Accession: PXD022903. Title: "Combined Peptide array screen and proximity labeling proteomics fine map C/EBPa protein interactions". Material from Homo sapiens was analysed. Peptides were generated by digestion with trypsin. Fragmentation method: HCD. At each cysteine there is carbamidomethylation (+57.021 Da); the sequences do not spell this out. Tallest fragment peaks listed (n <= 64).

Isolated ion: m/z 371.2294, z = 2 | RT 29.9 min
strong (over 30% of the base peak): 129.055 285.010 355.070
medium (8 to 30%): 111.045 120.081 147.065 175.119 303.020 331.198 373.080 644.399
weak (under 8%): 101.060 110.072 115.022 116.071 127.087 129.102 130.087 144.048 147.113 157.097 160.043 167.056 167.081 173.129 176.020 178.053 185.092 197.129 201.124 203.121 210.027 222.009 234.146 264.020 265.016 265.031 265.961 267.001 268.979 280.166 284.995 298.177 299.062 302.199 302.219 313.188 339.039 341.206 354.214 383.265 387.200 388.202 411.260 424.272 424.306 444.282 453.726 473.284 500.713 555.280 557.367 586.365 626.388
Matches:
#1 PSILPSK (0.99)
Molecular formula: C34H60N8O10; Mass error: +1.4 ppm; Observed mass: 740.444 Da; Stretches of unproven order: none
Fragment assignments: 129.10 y1-H2O, 130.09 y1-NH3, 147.11 y1, 157.10 a2, 167.08 b2-H2O, 185.09 b2, 234.15 y2, 280.17 b3-H2O, 298.18 b3, 313.19 y3-H2O, 331.20 y3, 383.27 a4, 411.26 b4, 444.28 y4, 557.37 y5, 626.39 y6-H2O, 644.40 y6